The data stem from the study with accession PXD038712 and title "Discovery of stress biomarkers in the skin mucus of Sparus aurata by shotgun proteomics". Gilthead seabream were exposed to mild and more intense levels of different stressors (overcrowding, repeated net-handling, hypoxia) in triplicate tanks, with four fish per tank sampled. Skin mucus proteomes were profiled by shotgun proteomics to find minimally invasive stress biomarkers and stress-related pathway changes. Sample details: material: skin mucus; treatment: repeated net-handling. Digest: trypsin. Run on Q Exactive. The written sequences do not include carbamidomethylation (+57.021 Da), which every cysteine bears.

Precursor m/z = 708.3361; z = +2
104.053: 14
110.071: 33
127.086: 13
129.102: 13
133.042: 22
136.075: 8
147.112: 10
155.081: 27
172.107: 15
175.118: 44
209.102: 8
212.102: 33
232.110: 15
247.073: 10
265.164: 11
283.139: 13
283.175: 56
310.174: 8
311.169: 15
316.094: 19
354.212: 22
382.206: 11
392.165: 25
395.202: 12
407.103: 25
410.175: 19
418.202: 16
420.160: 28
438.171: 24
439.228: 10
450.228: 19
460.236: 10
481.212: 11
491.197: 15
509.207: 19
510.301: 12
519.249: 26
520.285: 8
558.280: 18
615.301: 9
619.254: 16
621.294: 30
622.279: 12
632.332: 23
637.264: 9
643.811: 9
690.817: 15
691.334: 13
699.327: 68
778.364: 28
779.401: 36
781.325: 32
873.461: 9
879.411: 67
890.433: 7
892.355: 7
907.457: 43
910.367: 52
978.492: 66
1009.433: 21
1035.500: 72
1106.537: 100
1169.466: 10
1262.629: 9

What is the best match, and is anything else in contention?
EGGGHAQFITGADR (0.99)

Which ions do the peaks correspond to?
699.327: precursor-18^2+, 879.411: b(9)-18, 978.492: y(9), 175.118: y(1), 907.457: y(8), 779.401: y(7), 110.071: imm(H), 420.160: b(5)-18, 519.249: y(5), 438.171: b(5), 632.332: y(6), 509.207: b(6), 410.175: a(5), 558.280: y(10)^2+, 619.254: b(7)-18, 418.202: y(4), 491.197: b(6)-18, 481.212: a(6), 637.264: b(7), 643.811: y(13)^2+, 615.301: y(12)^2+, 890.433: y(8)-17

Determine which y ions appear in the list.
y1, y4, y5, y6, y7, y8, y9, y10, y12 and y13.

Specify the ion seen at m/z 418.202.
The annotation at m/z 418.202 is y(4), which stands for the last 4 residues (GADR), charge 1+.

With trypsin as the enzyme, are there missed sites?
None.

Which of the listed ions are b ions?
b5, b6 and b7.